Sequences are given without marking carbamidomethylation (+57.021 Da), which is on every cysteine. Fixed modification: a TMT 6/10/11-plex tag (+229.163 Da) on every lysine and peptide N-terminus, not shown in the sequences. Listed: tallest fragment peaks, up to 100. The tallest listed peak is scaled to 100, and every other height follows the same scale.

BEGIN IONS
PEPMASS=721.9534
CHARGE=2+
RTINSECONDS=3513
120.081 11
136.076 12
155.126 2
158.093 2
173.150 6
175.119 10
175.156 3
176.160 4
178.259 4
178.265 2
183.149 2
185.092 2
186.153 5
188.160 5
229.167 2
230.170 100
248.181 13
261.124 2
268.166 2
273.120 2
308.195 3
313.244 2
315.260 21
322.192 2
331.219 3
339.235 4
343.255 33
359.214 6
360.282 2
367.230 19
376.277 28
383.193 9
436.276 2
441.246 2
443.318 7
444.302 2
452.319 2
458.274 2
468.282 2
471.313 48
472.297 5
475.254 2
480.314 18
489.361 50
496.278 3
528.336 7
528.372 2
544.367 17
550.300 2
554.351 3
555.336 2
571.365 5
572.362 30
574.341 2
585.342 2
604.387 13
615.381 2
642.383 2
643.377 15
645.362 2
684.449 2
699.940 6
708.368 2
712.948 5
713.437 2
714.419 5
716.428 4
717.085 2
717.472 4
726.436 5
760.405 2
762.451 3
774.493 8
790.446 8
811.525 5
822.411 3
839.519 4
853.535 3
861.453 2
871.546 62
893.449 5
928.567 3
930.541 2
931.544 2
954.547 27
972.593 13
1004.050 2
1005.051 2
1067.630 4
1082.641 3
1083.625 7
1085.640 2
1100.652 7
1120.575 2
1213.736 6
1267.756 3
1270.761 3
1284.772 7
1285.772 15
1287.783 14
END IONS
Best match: LQTPGLDLK
Probability correct: 0.99
Alternatives: nothing close
Modifications: only the fixed ones
Elemental formula: C60[13C]8H117N13[15N]2O18
Calculated monoisotopic mass: 1441.8910 Da
Mass error: +0.9 ppm
Bond coverage: 8 of 8
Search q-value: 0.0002
Observed mass: 1441.892 Da
Fragment assignments:
m/z 230.17: intact tag
m/z 268.17: int PGL
m/z 315.26: a(1)
m/z 343.26: b(1)
m/z 376.28: y(1)
m/z 383.19: int PGLD
m/z 436.28: y(6)++
m/z 443.32: a(2)
m/z 471.31: b(2)
m/z 489.36: y(2)
m/z 496.28: int PGLDL
m/z 544.37: a(3)
m/z 554.35: b(3)-H2O
m/z 555.34: b(3)-NH3
m/z 572.36: b(3)
m/z 604.39: y(3)
m/z 712.95: prec-H2O++
m/z 713.44: prec-NH3++
m/z 717.47: y(4)
m/z 726.44: b(5)
m/z 774.49: y(5)
m/z 811.53: a(6)
m/z 839.52: b(6)
m/z 853.54: y(6)-H2O
m/z 871.55: y(6)
m/z 954.55: b(7)
m/z 972.59: y(7)
m/z 1067.63: b(8)
m/z 1082.64: y(8)-H2O
m/z 1083.63: y(8)-NH3
m/z 1100.65: y(8)

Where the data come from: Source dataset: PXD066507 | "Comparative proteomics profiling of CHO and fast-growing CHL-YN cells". Taxon: Cricetulus griseus. Recorded for this sample: tmt channels: CHO-K1-IgG cells, CHL-YN-IgG cells, lung tissue (triplicates); fraction: 12. Proteins were cut into peptides with trypsin. Acquired on Orbitrap Fusion Lumos with HCD.